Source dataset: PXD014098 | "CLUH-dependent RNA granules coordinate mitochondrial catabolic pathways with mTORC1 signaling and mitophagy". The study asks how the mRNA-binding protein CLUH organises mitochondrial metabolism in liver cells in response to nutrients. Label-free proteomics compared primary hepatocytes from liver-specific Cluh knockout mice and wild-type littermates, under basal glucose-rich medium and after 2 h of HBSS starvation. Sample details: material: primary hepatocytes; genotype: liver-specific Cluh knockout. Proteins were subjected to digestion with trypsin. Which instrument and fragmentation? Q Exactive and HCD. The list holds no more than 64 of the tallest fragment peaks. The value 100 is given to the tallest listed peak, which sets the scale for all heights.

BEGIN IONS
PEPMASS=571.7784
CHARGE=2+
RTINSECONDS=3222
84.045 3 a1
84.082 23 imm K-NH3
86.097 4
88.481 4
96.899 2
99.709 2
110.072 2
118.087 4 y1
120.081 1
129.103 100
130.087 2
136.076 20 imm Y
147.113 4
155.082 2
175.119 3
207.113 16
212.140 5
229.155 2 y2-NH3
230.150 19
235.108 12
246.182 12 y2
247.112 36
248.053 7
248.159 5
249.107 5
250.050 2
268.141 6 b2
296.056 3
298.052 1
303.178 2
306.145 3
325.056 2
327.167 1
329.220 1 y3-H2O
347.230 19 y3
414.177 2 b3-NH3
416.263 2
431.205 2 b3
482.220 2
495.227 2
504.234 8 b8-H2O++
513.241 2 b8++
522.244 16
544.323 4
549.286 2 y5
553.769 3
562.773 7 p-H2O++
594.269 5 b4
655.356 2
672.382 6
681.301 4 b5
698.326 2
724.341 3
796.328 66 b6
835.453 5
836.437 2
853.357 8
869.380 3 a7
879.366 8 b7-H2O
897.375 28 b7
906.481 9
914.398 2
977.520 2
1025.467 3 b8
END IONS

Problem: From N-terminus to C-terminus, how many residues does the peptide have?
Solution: Length: 9 residues.

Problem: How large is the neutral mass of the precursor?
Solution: (m/z − 1.00728) × 2 = 1141.542 Da.

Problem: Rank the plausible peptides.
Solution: (pyro)-QRYYSDTKV
Posterior probability: 0.99
Probable second peptide in the scan: YAAYQQLQR/2 at m/z 570.79, with 175.119 y1; 235.108 b2; 303.178 y2; 306.145 b3; 416.263 y3; 544.323 y4; 672.382 y5; 906.481 y7; 977.520 y8